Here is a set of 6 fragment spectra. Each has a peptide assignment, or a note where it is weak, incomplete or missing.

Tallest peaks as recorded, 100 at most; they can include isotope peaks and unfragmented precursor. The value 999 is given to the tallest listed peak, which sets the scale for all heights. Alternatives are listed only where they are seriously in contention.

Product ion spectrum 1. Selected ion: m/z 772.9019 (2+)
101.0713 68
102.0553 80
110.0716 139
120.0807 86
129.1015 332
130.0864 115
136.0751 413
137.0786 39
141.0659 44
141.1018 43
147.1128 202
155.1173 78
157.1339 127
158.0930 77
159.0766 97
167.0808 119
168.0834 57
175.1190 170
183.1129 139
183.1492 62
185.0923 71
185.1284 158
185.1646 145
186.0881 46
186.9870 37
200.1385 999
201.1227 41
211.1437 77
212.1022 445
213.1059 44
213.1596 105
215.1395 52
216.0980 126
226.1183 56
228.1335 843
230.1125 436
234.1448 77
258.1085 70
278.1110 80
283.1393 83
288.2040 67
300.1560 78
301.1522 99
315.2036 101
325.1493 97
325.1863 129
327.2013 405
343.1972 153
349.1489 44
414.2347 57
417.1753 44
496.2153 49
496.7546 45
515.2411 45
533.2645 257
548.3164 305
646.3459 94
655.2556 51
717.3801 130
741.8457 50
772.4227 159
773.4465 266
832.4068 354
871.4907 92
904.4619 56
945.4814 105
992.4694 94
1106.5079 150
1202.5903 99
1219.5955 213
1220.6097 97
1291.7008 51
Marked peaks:
147.1128,y1 +K
234.1448,y2 +S
533.2645,y5 +NNA
646.3459,y6 +I
717.3801,y7 +A
832.4068,y8 +N(deam)
945.4814,y9 +L
1202.5903,y12 +ADA
159.0766,b2 +AS
230.1125,b3 +A
343.1972,b4 +L
414.2347,b5 +A
129.1015,y1-H2O
130.0864,y1-NH3
141.0659,b2-H2O
212.1022,b3-H2O
325.1863,b4-H2O
315.2036,a4
258.1085,int(ADA)
300.1560,int(LAD)
213.1059,b3-H2O M+1
Proposed sequence: ASALADALN(deam)AINNASK
Probability: 99%
PTMs: deamidation on N9
Calculated monoisotopic mass: 1543.7842 Da

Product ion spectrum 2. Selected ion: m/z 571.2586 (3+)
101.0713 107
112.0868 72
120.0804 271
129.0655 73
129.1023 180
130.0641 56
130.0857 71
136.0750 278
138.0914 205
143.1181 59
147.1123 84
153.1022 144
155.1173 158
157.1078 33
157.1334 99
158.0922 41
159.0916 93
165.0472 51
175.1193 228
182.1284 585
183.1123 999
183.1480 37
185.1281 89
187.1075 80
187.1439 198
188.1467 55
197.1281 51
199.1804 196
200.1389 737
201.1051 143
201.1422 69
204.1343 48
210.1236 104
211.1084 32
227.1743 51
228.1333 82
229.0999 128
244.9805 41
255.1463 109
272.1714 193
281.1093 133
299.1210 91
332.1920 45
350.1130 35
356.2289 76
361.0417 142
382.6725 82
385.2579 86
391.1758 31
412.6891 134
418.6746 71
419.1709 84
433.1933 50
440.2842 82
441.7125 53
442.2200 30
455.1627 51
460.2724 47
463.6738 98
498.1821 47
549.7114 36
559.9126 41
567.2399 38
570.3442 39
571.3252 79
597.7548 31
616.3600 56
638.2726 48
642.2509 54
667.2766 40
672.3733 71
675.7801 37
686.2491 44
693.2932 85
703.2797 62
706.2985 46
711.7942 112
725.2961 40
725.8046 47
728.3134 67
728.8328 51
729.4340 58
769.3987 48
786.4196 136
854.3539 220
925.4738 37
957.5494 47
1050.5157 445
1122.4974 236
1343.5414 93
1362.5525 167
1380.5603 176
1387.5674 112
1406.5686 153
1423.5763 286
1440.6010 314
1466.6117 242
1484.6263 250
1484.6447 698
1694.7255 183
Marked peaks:
175.1193,y1 +R
272.1714,y2 +P
385.2579,y3 +L
672.3733,y5 +TW
786.4196,y6 +N
1387.5674,y11
1484.6263,y12 +P
228.1333,b2 +QV
1440.6010,b12
157.1078,y1-H2O
158.0922,y1-NH3
255.1463,y2-NH3
769.3987,y6-NH3
1466.6117,y12-H2O
210.1236,b2-H2O
211.1084,b2-NH3
1423.5763,b12-NH3
101.0713,a1
200.1389,a2
112.0868,imm. R-NH3
159.0916,imm. W
201.1422,a2 M+1
Proposed sequence: QVPMMSVDNTWLPR plus a calcium ion in place of two protons (+37.947 Da), site not determined
Probability: 90%

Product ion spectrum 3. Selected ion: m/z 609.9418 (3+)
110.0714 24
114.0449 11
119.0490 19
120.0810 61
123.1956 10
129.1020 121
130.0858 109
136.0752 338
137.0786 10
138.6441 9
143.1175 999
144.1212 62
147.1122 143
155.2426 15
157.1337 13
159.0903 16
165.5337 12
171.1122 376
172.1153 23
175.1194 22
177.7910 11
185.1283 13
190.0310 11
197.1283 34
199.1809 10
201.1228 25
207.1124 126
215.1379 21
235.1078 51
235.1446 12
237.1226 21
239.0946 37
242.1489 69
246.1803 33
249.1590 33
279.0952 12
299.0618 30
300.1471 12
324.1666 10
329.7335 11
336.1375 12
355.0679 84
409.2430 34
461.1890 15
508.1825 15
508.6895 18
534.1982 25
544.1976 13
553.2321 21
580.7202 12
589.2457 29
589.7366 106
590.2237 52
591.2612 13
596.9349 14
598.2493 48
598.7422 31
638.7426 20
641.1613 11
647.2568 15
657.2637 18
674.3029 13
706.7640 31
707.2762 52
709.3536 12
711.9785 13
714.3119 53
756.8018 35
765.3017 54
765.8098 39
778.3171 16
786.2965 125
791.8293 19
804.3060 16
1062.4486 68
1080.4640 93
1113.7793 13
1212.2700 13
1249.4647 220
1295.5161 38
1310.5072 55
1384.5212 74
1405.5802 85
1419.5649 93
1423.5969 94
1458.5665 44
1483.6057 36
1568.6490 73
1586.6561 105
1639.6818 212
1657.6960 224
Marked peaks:
147.1122,y1 +K
246.1803,y2 +V
409.2430,y3 +Y
1080.4640,y8
598.2493,y9^2+ +D
1310.5072,y10 +D
1423.5969,y11 +I
1586.6561,y12 +Y
1657.6960,y13 +A
171.1122,b2 +GL
242.1489,b3 +A
1419.5649,b12
129.1020,y1-H2O
130.0858,y1-NH3
1062.4486,y8-H2O
589.2457,y9-H2O^2+
589.7366,y9-NH3^2+
1405.5802,y11-H2O
1568.6490,y12-H2O
1639.6818,y13-H2O
143.1175,a2
157.1337,int(LA-CO)
185.1283,int(LA)
207.1124,int(AY-CO)
235.1078,int(AY)
279.0952,int(DY)
136.0752,imm. Y
137.0786,imm. Y M+1
144.1212,a2 M+1
172.1153,b2 M+1
Proposed sequence: GLAYIDDYLNQDYVK, carrying a calcium ion in place of two protons (+37.947 Da) at an undetermined site
Probability: 90%

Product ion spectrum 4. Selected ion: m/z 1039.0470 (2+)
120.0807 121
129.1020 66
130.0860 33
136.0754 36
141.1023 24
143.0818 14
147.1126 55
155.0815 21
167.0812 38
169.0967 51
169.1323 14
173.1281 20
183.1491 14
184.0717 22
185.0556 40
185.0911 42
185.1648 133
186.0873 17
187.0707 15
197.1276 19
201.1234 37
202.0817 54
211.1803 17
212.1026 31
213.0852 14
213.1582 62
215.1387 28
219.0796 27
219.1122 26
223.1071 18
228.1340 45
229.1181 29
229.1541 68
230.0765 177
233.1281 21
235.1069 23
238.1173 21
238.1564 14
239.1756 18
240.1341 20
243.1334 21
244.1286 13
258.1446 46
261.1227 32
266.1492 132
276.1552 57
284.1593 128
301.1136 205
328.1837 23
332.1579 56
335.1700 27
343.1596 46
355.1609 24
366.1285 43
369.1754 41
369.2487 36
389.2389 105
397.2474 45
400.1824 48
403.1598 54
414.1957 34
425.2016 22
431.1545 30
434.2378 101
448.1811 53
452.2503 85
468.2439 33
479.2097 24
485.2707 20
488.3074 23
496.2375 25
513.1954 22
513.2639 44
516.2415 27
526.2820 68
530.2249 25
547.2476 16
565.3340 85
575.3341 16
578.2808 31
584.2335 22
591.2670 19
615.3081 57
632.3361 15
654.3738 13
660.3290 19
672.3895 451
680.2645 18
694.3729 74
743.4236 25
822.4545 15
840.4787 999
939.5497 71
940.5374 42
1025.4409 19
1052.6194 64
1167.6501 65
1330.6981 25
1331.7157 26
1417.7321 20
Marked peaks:
147.1126,y1 +K
276.1552,y2 +E
389.2389,y3 +I
488.3074,y4 +V
575.3341,y5 +S
672.3895,y6 +P
743.4236,y7 +A
840.4787,y8 +P
939.5497,y9 +V
1052.6194,y10 +L
1167.6501,y11 +D
1330.6981,y12 +Y
1417.7321,y13 +S
213.1582,b2 +VL
328.1837,b3 +N(deam)
513.2639,b5 +NA
660.3290,b6 +F
1025.4409,b9 +SYD
129.1020,y1-H2O
130.0860,y1-NH3
258.1446,y2-H2O
654.3738,y6-H2O
822.4545,y8-H2O
425.2016,b4-NH3
496.2375,b5-NH3
185.1648,a2
485.2707,a5
632.3361,a6
141.1023,int(PA-CO)
167.0812,int(PS-H2O)
169.0967,int(PA)
169.1323,int(VP-CO)
185.0911,int(PS)
186.0873,int(NA)
197.1276,int(VP)
201.1234,int(LN(deam)-CO)
202.0817,int(N(deam)N-CO)
215.1387,int(IE-CO)
219.1122,int(AF)
229.1181,int(LN(deam))
230.0765,int(N(deam)N)
235.1069,int(FS)
243.1334,int(IE)
266.1492,int(PAP)
284.1593,int(PSV)
301.1136,int(N(deam)NA)
343.1596,int(LN(deam)N)
366.1285,int(SYD)
414.1957,int(LN(deam)NA)
448.1811,int(N(deam)NAF)
452.2503,int(PAPSV)
479.2097,int(SYDL)
513.1954,int(FSYD)
526.2820,int(PSVIE)
565.3340,int(PAPSVI)
120.0807,imm. F
136.0754,imm. Y
Proposed sequence: VLN(deam)NAFSYDLVPAPSVIEK
Probability: 95%
PTMs: deamidation on N3
Calculated monoisotopic mass: 2076.0779 Da

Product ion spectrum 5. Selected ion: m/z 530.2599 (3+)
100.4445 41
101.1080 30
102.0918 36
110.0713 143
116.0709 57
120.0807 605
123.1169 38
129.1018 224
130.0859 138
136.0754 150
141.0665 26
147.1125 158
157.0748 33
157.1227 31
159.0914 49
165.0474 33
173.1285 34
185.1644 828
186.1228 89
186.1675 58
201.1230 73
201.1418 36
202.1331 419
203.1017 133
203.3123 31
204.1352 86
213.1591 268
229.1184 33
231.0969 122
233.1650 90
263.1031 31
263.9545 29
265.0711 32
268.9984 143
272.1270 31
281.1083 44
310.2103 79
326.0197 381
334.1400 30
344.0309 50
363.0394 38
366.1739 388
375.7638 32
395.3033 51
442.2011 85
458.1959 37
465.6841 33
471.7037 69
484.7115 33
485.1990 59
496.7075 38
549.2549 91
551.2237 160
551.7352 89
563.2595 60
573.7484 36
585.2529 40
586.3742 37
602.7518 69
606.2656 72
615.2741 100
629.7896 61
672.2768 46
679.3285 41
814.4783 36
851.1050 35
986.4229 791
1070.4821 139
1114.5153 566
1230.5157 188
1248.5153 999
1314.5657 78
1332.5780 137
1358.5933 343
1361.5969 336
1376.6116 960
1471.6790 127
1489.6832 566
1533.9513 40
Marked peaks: none made
Proposed sequence: not identified

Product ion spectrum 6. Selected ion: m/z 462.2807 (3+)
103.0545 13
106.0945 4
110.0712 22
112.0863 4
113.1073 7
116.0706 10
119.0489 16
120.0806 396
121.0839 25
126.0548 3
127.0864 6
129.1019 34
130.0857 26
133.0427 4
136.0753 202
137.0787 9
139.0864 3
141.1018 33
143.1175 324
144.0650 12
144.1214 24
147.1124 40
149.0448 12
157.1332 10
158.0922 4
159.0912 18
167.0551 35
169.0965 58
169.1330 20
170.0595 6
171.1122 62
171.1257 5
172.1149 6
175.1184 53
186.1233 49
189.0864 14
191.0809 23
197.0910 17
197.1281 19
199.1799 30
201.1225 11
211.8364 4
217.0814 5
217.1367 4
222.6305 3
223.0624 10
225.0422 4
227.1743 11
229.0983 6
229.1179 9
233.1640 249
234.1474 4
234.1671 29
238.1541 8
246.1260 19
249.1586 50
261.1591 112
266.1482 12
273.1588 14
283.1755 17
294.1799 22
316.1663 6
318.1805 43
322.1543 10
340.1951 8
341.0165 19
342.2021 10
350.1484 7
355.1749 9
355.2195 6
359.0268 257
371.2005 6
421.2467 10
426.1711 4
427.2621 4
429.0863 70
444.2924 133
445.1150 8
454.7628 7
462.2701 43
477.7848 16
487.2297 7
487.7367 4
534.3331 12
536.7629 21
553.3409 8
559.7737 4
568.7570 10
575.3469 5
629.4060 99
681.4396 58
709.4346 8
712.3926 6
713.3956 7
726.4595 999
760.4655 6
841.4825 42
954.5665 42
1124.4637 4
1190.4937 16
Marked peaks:
175.1184,y1 +R
444.2924,y4 +GVL
629.4060,y5 +K(cam)
726.4595,y6 +P
841.4825,y7 +D
421.2467,y7^2+
954.5665,y8 +I
477.7848,y8^2+
534.3331,y9^2+ +I
171.1122,b2 +GI
318.1805,b3 +F
158.0922,y1-NH3
427.2621,y4-NH3
709.4346,y6-NH3
355.2195,y6-NH3^2+
143.1175,a2
199.1799,int(II-CO)
201.1225,int(ID-CO)
227.1743,int(II)
229.1179,int(ID)
233.1640,int(IF-CO)
261.1591,int(IF)
283.1755,int(PK(cam))
340.1951,int(PK(cam)G)
342.2021,int(IID)
112.0863,imm. R-NH3
120.0806,imm. F
121.0839,imm. F M+1
144.1214,a2 M+1
172.1149,b2 M+1
234.1671,int(IF-CO) M+1
Proposed sequence: GIFIIDPK(cam)GVLR
Probability: 75%

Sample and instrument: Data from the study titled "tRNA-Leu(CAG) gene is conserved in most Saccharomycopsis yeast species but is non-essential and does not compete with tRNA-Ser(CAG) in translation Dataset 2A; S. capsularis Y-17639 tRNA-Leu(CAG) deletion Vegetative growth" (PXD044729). The sample analysed here came from Saccharomycopsis capsularis. The proteins had been digested by trypsin. Instrument = Q Exactive. Fragments with a clear isotope pattern were recalculated as singly charged ions.